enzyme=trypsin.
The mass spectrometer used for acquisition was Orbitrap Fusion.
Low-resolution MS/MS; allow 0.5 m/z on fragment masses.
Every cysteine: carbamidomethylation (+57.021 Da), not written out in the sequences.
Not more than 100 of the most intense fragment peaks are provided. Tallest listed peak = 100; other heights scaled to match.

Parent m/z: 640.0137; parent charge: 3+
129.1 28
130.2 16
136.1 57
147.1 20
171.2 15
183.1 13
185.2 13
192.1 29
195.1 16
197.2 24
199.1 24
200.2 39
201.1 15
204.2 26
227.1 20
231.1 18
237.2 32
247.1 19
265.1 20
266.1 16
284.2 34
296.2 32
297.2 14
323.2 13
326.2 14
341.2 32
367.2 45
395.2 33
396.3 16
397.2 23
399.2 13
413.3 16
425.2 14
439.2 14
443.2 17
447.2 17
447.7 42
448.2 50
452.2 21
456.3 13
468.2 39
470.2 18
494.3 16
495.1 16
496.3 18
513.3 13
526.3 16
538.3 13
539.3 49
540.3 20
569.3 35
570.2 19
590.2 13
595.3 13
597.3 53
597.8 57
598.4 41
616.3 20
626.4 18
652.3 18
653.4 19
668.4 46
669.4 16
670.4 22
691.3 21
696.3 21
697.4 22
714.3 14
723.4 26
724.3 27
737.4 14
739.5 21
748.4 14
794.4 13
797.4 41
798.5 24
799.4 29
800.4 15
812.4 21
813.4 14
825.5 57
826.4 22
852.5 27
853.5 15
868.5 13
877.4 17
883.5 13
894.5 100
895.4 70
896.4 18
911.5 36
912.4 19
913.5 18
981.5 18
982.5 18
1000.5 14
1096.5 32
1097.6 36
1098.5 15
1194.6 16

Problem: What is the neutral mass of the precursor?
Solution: 1917.019 Da [(m/z − 1.00728) × 3].

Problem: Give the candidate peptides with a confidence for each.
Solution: VPVVVSDTGGLPEVVEHGK - very strong, 99%

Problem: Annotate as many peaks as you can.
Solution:
y1-H2O: 129.1
y1: 147.1
b2: 197.2
y2: 204.2
b3: 296.2
y3-H2O: 323.2
y3: 341.2
b4: 395.2
y7 2+ or b8 2+: 399.2
y8 2+ or b10-H2O 2+: 447.7
y4-H2O: 452.2
b10 2+: 456.3
y4: 470.2
b5: 494.3
y5: 569.3
y6: 668.4
b7: 696.3
y7 or b8: 797.4
y16 2+: 812.4
y8-NH3 or b18-H2O 2+: 877.4
y8: 894.5
y8 isotope: 895.4
b10: 911.5
b10 isotope: 912.4